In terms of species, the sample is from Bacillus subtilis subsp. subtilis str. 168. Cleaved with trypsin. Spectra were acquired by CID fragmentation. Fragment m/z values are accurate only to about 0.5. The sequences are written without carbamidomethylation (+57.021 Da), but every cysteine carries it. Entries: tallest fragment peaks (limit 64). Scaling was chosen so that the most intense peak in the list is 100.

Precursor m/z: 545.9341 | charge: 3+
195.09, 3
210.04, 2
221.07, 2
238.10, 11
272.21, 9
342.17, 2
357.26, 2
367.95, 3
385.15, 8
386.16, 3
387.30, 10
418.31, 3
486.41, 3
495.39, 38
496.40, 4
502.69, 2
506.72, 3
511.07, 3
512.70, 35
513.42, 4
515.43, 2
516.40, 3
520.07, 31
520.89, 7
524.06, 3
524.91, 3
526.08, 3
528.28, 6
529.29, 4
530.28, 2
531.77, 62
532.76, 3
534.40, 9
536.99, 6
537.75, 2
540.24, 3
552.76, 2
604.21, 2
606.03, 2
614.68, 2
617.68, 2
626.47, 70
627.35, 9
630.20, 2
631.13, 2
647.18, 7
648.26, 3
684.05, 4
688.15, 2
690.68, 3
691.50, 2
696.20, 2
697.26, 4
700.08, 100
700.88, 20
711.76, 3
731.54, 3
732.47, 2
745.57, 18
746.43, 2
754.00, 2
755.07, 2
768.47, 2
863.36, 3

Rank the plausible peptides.
1. (+43.01)-GHFFDSETEVRIR (very likely, 85%)

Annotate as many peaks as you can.
238.10,b2
272.21,y4 2+
385.15,b3
386.16,b3 M+1
387.30,y6 2+
495.39,y8 2+
512.70,y12 3+
552.76,y9 2+
626.47,y10 2+
647.18,b5
648.26,b5 M+1
700.08,y11 2+
768.47,y12 2+
863.36,b7

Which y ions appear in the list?
y4, y6, y8, y9, y10, y11 and y12.

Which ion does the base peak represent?
Ion: y11 2+. m/z: 700.08. Corresponds to the last 11 residues (FFDSETEVRIR), charge 2+.

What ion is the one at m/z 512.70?
Ion: y12 3+. m/z: 512.70. Corresponds to the last 12 residues (HFFDSETEVRIR), charge 3+.